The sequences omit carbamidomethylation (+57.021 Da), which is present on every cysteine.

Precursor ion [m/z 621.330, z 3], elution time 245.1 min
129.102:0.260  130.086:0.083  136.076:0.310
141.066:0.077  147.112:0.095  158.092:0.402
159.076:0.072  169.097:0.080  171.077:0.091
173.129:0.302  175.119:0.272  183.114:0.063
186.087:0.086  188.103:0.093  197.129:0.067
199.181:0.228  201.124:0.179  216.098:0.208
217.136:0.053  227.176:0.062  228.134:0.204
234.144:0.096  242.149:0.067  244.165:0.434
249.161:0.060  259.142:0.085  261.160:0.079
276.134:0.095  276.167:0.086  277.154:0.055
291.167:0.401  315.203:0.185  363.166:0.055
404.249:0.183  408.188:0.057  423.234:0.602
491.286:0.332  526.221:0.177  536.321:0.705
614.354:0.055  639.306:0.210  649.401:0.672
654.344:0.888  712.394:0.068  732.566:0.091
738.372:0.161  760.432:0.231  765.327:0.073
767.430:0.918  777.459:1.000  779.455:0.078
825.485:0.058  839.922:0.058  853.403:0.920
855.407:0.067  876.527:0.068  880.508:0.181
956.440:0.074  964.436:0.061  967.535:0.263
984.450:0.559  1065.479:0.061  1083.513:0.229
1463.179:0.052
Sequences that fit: {"NTFQSGFLSILYSIGSK": "99%"}
Modified residues: none
Elemental formula: C86H132N20O26
Calculated mass: 1860.9622 Da
Intensity explained: 32%
Organism: Homo sapiens
Residues whose order the peaks leave open: N1-T2, Q4-G6, F7-L8
Assigned peaks: y1-H2O+ = 129.10 | y1-NH3+ = 130.09 | imm. Y = 136.08 | y1+ = 147.11 | a2+ = 188.10 | b2+ = 216.10 | y2+ = 234.14 | y3+ = 291.17 | b3+ = 363.17 | y4+ = 404.25 | y5+ = 491.29 | y11++ = 614.35 | y6+ = 654.34 | b7-NH3+ = 765.33 | y7+ = 767.43 | y8+ = 880.51 | y9+ = 967.54

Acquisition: Organism: Homo sapiens. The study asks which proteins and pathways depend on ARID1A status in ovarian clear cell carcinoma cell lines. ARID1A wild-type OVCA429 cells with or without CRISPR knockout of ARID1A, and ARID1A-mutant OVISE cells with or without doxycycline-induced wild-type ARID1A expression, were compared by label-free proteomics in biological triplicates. The peptides come from proteins digested with trypsin. These are HCD spectra.